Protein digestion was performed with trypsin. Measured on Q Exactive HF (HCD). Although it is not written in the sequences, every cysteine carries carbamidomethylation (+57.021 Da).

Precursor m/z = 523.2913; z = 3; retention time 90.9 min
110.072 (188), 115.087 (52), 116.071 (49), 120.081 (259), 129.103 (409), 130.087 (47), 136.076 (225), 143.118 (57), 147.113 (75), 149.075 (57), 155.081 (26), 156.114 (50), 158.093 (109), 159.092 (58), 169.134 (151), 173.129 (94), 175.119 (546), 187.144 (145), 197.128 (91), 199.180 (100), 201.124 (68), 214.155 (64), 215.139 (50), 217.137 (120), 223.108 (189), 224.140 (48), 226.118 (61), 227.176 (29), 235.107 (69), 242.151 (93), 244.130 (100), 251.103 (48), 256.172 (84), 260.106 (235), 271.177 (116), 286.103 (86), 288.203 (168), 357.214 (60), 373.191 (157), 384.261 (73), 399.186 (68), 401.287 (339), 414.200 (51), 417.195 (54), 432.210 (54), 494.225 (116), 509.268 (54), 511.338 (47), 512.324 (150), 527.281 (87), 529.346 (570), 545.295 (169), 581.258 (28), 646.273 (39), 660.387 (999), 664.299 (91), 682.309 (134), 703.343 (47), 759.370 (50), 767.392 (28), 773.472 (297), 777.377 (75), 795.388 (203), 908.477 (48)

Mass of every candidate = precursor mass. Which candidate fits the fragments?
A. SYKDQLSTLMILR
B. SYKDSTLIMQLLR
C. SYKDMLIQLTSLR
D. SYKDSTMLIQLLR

The peptide is SYKDSTLIMQLLR (B). The matched b and y ions number 5 for A, 12 for B, 4 for C and 8 for D.

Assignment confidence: high
What each peak is: 660.387 is y5; 529.346 is y4; 175.119 is y1; 401.287 is y3; 773.472 is y6; 260.106 is int MQ; 136.076 is immonium Y; 795.388 is b7; 223.108 is a2; 288.203 is y2; 373.191 is int IMQ; 512.324 is y4-NH3; 187.144 is int TL-CO; 682.309 is b6; 271.177 is y2-NH3; 494.225 is b4; 158.093 is y1-NH3; 199.180 is int LI-CO; 244.130 is int KD; 242.151 is int QL; 197.128 is int TL-H2O; 664.299 is b6-H2O; 777.377 is b7-H2O; 384.261 is y3-NH3; 214.155 is int QL-CO; 417.195 is int DSTL; 432.210 is int KDST; 215.139 is int TL; 908.477 is b8; 251.103 is b2; 511.338 is y4-H2O; 227.176 is int LI; 767.392 is a7; 581.258 is b5